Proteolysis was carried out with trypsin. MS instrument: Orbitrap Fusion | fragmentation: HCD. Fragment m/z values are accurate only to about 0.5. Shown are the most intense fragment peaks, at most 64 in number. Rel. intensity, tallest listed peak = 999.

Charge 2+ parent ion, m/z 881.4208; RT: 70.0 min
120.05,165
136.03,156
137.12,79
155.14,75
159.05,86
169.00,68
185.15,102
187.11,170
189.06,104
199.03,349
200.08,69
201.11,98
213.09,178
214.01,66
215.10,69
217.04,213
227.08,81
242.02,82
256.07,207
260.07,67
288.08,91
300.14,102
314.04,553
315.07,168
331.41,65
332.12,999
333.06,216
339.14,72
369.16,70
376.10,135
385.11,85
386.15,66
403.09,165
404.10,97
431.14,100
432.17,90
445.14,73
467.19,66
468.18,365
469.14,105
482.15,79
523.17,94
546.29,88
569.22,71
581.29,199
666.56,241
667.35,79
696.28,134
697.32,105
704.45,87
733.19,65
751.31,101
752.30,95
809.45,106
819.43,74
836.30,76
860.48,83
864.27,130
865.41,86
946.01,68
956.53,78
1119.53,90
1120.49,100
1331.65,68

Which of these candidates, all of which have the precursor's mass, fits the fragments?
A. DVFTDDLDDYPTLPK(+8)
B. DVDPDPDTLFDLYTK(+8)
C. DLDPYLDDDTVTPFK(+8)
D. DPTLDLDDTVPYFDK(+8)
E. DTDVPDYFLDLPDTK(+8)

E, DTDVPDYFLDLPDTK(+8). For the b and y ions, the match counts are 3 for A, 3 for B, 2 for C, 3 for D and 13 for E.

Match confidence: 0.99
Assignments: 332.12 is b3, 314.04 is b3-18, 468.18 is y4, 199.03 is b2-18, 666.56 is y11^2, 217.04 is b2, 256.07 is y2, 581.29 is y5, 403.09 is a4, 120.05 is imm(F), 136.03 is imm(Y), 696.28 is y6, 809.45 is y7, 469.14 is y4 iso1, 189.06 is a2, 431.14 is b4, 1119.53 is y9, 956.53 is y8, 155.14 is y1, 1331.65 is y11